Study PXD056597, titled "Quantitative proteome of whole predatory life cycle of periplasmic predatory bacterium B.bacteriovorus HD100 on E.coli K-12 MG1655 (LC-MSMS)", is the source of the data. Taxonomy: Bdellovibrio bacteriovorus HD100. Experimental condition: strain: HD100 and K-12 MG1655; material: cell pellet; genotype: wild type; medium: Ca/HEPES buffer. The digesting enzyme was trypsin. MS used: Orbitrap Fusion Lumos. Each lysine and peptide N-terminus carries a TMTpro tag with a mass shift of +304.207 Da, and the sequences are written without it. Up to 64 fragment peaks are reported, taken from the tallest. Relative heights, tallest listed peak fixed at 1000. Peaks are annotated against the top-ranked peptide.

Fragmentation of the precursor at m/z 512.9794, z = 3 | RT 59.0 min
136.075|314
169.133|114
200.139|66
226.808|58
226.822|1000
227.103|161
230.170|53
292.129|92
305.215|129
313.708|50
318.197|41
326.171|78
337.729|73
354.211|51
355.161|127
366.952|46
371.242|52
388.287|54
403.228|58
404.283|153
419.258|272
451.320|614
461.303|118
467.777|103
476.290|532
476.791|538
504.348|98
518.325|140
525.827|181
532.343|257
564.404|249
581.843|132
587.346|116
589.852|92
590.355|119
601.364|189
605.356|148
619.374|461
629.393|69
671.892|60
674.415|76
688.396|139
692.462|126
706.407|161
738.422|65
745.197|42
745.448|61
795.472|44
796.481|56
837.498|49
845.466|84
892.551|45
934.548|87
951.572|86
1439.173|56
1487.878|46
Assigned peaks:
- 451.320: y1
- 619.374: b3
- 419.258: b1
- 532.343: b2
- 564.404: y2
- 601.364: b3-H2O
- 305.215: intact tag
- 355.161: internal PEQ
- 692.462: y3
- 504.348: a2
- 845.466: b5
Ranking:
1. NLSPEQLK | confident, 99%
Mods: only the fixed ones | Calculated mass: 1535.9168 Da | Precursor error: -0.3 ppm | Bonds covered: 6 of 7 | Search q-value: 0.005 | Taxon: Bdellovibrio bacteriovorus
Likely also present: VGGSTYQVPVEVRPVR, 4+, precursor 512.55. Ions: y3 371.242, b2 461.303, b3 518.325, b4 605.356, b5 706.407, y8 951.572